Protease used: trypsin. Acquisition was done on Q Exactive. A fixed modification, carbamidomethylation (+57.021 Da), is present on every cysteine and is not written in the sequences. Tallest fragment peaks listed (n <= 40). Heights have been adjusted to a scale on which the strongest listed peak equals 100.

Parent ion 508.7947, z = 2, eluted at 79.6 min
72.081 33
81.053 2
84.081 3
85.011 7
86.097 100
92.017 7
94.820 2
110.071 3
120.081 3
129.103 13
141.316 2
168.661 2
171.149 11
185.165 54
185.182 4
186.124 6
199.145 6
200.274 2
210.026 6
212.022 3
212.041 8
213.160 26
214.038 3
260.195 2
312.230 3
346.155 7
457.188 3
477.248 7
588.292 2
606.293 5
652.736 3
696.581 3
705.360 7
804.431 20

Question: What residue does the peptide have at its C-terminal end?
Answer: L/I, that is, leucine or isoleucine.

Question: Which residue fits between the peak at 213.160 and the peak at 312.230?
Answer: Peak-to-peak difference 99.070; matches valine (V), residue mass 99.068.

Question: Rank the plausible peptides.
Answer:
- IVVVECGKL: 99%

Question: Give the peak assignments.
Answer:
mz,ion
260.195,y(2) +KL
477.248,y(4) +CG
606.293,y(5) +E
705.360,y(6) +V
804.431,y(7) +V
213.160,b(2) +IV
312.230,b(3) +V
185.165,a(2)
171.149,internal VV-28
186.124,internal GK
199.145,internal VV
346.155,internal CGK
72.081,Imm-V
84.081,Imm-K-17
86.097,Imm-L/I